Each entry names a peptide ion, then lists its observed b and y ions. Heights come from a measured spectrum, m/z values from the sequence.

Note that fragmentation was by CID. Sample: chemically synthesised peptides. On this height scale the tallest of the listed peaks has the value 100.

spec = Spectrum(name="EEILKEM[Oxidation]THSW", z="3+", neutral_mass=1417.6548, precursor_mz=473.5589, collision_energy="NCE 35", peaks={205.10: (7, "y1"), 215.10: (1, "y3 2+"), 259.09: (2, "b2"), 265.62: (1, "y4 2+"), 292.13: (10, "y2"), 307.18: (1, "b5 2+"), 339.14: (5, "y5 2+"), 372.18: (2, "b3"), 403.66: (15, "y6 2+"), 429.19: (2, "y3"), 445.22: (3, "b7 2+"), 467.71: (45, "y7 2+"), 485.26: (1, "b4"), 524.25: (100, "y8 2+"), 530.24: (7, "y4"), 564.27: (2, "b9 2+"), 580.79: (49, "y9 2+"), 607.79: (4, "b10 2+"), 613.36: (1, "b5"), 645.31: (2, "y10 2+"), 677.27: (5, "y5"), 742.40: (2, "b6"), 806.31: (4, "y6"), 889.43: (1, "b7"), 934.41: (1, "y7"), 1127.54: (1, "b9")})

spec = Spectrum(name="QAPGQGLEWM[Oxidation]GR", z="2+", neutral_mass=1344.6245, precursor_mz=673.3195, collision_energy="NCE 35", peaks={200.10: (1, "b2"), 232.14: (1, "y2"), 297.16: (1, "b3"), 354.18: (1, "b4"), 379.18: (2, "y3"), 404.19: (1, "y6 2+"), 482.24: (1, "b5"), 496.73: (1, "y8 2+"), 525.25: (1, "y9 2+"), 539.26: (1, "b6"), 565.26: (12, "y4"), 573.77: (100, "y10 2+"), 609.29: (2, "y11 2+"), 652.34: (1, "b7"), 694.30: (7, "y5"), 781.38: (1, "b8"), 807.38: (1, "y6"), 864.40: (9, "y7"), 967.46: (1, "b9"), 992.46: (1, "y8"), 1049.48: (1, "y9"), 1114.50: (1, "b10"), 1146.54: (7, "y10"), 1171.52: (1, "b11"), 1217.57: (1, "y11")})

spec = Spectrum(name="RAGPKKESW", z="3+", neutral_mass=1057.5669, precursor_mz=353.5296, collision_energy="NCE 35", peaks={143.09: (1, "b3 2+"), 191.61: (1, "b4 2+"), 205.10: (24, "y1"), 228.15: (4, "b2"), 255.66: (3, "b5 2+"), 275.14: (5, "y4 2+"), 285.17: (26, "b3"), 292.13: (9, "y2"), 319.71: (14, "b6 2+"), 382.22: (5, "b4"), 384.23: (33, "b7 2+"), 387.71: (10, "y6 2+"), 416.22: (2, "y7 2+"), 421.17: (1, "y3"), 427.75: (100, "b8 2+"), 451.74: (1, "y8 2+"), 510.31: (16, "b5"), 549.27: (9, "y4"), 638.41: (5, "b6"), 677.36: (2, "y5"), 767.45: (1, "b7"), 774.41: (1, "y6"), 831.44: (1, "y7"), 902.47: (1, "y8")})

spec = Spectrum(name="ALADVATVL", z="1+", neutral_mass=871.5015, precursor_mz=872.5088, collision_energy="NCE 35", peaks={256.17: (1, "b3"), 332.22: (1, "y3"), 371.19: (2, "b4"), 403.26: (1, "y4"), 470.26: (5, "b5"), 502.32: (1, "y5"), 541.30: (6, "b6"), 617.35: (1, "y6"), 642.35: (15, "b7"), 688.39: (1, "y7"), 741.41: (100, "b8"), 801.47: (1, "y8")})

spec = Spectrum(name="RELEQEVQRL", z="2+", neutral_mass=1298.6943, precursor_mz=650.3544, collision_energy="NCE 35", peaks={286.15: (13, "b2"), 288.20: (5, "y2"), 393.19: (2, "b6 2+"), 399.24: (22, "b3"), 416.26: (7, "y3"), 442.73: (5, "b7 2+"), 451.24: (1, "y7 2+"), 507.78: (1, "y8 2+"), 515.33: (76, "y4"), 528.28: (76, "b4"), 572.30: (4, "y9 2+"), 584.81: (2, "b9 2+"), 644.37: (5, "y5"), 656.34: (12, "b5"), 772.43: (63, "y6"), 785.38: (100, "b6"), 884.45: (56, "b7"), 901.47: (18, "y7"), 1012.51: (38, "b8"), 1014.56: (28, "y8"), 1143.60: (22, "y9")})

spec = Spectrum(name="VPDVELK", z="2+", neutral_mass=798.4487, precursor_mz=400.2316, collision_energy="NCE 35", peaks={147.11: (1, "y1"), 197.13: (5, "b2"), 244.66: (1, "y4 2+"), 260.20: (16, "y2"), 302.17: (1, "y5 2+"), 312.16: (2, "b3"), 350.70: (100, "y6 2+"), 389.24: (1, "y3"), 411.22: (1, "b4"), 488.31: (2, "y4"), 540.27: (15, "b5"), 603.33: (20, "y5"), 653.35: (1, "b6"), 700.39: (39, "y6")})

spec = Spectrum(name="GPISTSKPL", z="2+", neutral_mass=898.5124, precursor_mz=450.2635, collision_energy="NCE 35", peaks={132.10: (7, "y1"), 155.08: (11, "b2"), 229.15: (22, "y2"), 268.17: (17, "b3"), 273.17: (1, "y5 2+"), 355.20: (12, "b4"), 357.25: (38, "y3"), 373.23: (5, "y7 2+"), 384.72: (100, "b8 2+"), 421.75: (32, "y8 2+"), 444.28: (11, "y4"), 456.25: (2, "b5"), 543.28: (3, "b6"), 545.33: (18, "y5"), 632.36: (54, "y6"), 671.37: (18, "b7"), 745.45: (10, "y7"), 768.43: (29, "b8"), 842.50: (1, "y8")})

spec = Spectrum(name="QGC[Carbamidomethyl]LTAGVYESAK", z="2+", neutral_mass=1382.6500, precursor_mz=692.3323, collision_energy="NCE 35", peaks={218.15: (14, "y2"), 305.18: (17, "y3"), 346.12: (14, "b3"), 377.19: (4, "y7 2+"), 434.22: (35, "y4"), 459.20: (19, "b4"), 463.23: (9, "y9 2+"), 560.25: (17, "b5"), 597.29: (88, "y5"), 599.79: (35, "y11 2+"), 628.30: (80, "y12 2+"), 631.29: (20, "b6"), 753.38: (100, "y7"), 787.38: (17, "b8"), 824.41: (91, "y8"), 925.46: (85, "y9"), 950.44: (17, "b9"), 1038.55: (22, "y10"), 1079.48: (15, "b10"), 1166.51: (4, "b11"), 1198.58: (8, "y11"), 1237.55: (22, "b12"), 1255.60: (16, "y12")})

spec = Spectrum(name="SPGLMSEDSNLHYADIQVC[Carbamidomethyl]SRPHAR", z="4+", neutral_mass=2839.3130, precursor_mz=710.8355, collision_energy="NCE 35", peaks={242.11: (11, "b3"), 246.16: (1, "y2"), 295.15: (1, "y7 3+"), 328.17: (4, "y8 3+"), 355.20: (17, "b4"), 362.20: (1, "y6 2+"), 383.21: (1, "y3"), 408.55: (1, "y10 3+"), 442.22: (3, "y7 2+"), 470.57: (1, "y12 3+"), 480.27: (6, "y4"), 486.24: (16, "b5"), 491.75: (2, "y8 2+"), 555.78: (5, "y9 2+"), 570.61: (22, "y14 3+"), 573.27: (5, "b6"), 608.31: (6, "y15 3+"), 612.32: (72, "y10 2+"), 634.78: (16, "b12 2+"), 636.37: (4, "y5"), 646.32: (7, "y16 3+"), 669.84: (11, "y11 2+"), 702.31: (22, "b7"), 705.36: (8, "y12 2+"), 716.31: (1, "b13 2+"), 723.40: (1, "y6"), 751.83: (4, "b14 2+"), 785.70: (3, "y20 3+"), 786.89: (100, "y13 2+"), 809.35: (10, "b15 2+"), 817.34: (17, "b8"), 865.73: (2, "b23 3+"), 865.89: (2, "b16 2+"), 867.08: (47, "y22 3+"), 883.43: (3, "y7"), 889.41: (5, "b24 3+"), 904.37: (2, "b9"), 1018.41: (4, "b10"), 1059.47: (1, "b19 2+"), 1102.98: (1, "b20 2+"), 1110.56: (1, "y9"), 1131.50: (6, "b11"), 1134.53: (6, "y19 2+"), 1178.05: (13, "y20 2+"), 1223.64: (1, "y10"), 1229.56: (1, "b22 2+"), 1333.61: (1, "b24 2+"), 1431.62: (1, "b13")})

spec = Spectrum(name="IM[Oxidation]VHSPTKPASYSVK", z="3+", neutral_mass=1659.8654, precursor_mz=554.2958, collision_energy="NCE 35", peaks={167.11: (1, "y3 2+"), 246.18: (1, "y2"), 249.13: (1, "b4 2+"), 261.13: (8, "b2"), 292.65: (1, "b5 2+"), 333.21: (1, "y3"), 341.17: (1, "b6 2+"), 360.20: (4, "b3"), 376.20: (61, "y7 2+"), 391.70: (1, "b7 2+"), 440.25: (5, "y8 2+"), 455.74: (17, "b8 2+"), 490.77: (2, "y9 2+"), 496.28: (3, "y4"), 497.25: (9, "b4"), 504.27: (5, "b9 2+"), 539.30: (12, "y10 2+"), 539.79: (12, "b10 2+"), 583.31: (29, "b11 2+"), 583.31: (29, "y5"), 584.29: (16, "b5"), 651.35: (32, "y12 2+"), 654.35: (10, "y6"), 664.84: (1, "b12 2+"), 681.34: (1, "b6"), 700.88: (100, "y13 2+"), 708.35: (4, "b13 2+"), 751.40: (90, "y7"), 757.89: (8, "b14 2+"), 774.40: (25, "y14 2+"), 782.39: (28, "b7"), 879.49: (2, "y8"), 910.48: (19, "b8"), 980.54: (1, "y9"), 1077.59: (4, "y10"), 1078.57: (2, "b10"), 1164.63: (2, "y11"), 1165.60: (1, "b11"), 1301.68: (1, "y12")})